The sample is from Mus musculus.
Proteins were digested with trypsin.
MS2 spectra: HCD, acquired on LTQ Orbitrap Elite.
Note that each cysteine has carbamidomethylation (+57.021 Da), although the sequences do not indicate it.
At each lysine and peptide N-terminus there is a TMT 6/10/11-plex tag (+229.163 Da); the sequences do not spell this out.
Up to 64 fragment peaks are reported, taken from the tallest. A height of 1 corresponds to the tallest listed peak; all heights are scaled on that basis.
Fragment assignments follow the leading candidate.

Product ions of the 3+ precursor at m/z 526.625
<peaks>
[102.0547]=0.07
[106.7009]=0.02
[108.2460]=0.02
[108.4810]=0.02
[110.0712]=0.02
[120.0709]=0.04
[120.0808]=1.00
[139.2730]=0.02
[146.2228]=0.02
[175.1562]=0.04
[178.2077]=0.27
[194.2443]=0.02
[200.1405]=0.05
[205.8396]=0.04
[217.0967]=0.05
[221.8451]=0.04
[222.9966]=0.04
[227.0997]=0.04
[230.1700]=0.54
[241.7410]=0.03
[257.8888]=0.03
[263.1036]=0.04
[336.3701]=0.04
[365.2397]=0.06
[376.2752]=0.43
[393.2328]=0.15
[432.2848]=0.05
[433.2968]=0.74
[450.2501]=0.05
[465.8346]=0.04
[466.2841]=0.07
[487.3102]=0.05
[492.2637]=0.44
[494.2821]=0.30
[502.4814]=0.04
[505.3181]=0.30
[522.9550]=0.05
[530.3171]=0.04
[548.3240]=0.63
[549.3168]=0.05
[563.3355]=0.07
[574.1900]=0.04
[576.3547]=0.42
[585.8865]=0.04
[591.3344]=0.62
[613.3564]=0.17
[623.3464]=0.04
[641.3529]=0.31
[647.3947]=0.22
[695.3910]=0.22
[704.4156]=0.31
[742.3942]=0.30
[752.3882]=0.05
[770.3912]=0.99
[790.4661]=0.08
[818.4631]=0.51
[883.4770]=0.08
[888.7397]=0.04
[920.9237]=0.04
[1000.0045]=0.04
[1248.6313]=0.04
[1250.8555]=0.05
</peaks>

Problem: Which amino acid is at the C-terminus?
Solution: Lysine, symbol K.

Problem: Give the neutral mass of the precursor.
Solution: A neutral mass of 1576.853 Da follows from (m/z − 1.00728) × 3.

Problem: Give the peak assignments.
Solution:
mz,ion
102.0547,immonium E
120.0808,immonium F
230.1700,whole tag
263.1036,int(FD)
365.2397,a1
376.2752,y1
393.2328,b1
433.2968,y2
466.2841,a2
494.2821,b2
530.3171,y3-18
548.3240,y3
613.3564,a3
641.3529,b3
695.3910,y4
742.3942,a4
752.3882,b4-18
770.3912,b4
790.4661,y5-18
883.4770,b5

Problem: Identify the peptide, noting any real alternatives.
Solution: YTFEIFDGK
Posterior probability: 99%
Likely interfering peptide: FDVINLAAEK (3+), giving b2 492.2637, y2 505.3181, y3 576.3547, b3 591.3344, y4 647.3947, b4 704.4156, b5 818.4631